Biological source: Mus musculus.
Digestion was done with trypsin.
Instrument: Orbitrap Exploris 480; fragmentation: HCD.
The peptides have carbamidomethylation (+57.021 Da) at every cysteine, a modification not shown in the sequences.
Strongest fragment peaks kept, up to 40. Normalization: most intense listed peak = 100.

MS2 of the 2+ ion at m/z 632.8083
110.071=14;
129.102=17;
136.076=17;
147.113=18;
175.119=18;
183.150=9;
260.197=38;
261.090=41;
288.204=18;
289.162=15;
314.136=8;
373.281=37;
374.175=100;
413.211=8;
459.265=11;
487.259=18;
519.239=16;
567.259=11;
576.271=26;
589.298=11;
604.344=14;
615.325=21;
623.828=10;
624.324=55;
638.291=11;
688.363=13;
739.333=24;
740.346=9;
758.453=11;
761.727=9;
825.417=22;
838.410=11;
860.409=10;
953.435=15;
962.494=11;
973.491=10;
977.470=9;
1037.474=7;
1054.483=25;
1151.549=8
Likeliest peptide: LPTDVTAYDNR (confidence 0.90)
Formula: C54H85N15O20; Error: -5.9 ppm; Matched intensity: 28%; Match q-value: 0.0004; Source protein: NudC domain-containing protein 1 (Nudcd1, Q6PIP5); Protein positions: 103-113; Precursor neutral mass: 1263.602 Da
Annotated peaks: imm. Y (136.076) | y1 (175.119) | a2 (183.150) | y2 (289.162) | int PTD (314.136) | y9-17^2 (519.239) | y4 (567.259) | y10^2 (576.271) | y5 (638.291) | y6 (739.333) | y7 (838.410) | y8 (953.435) | y9 (1054.483) | y10 (1151.549)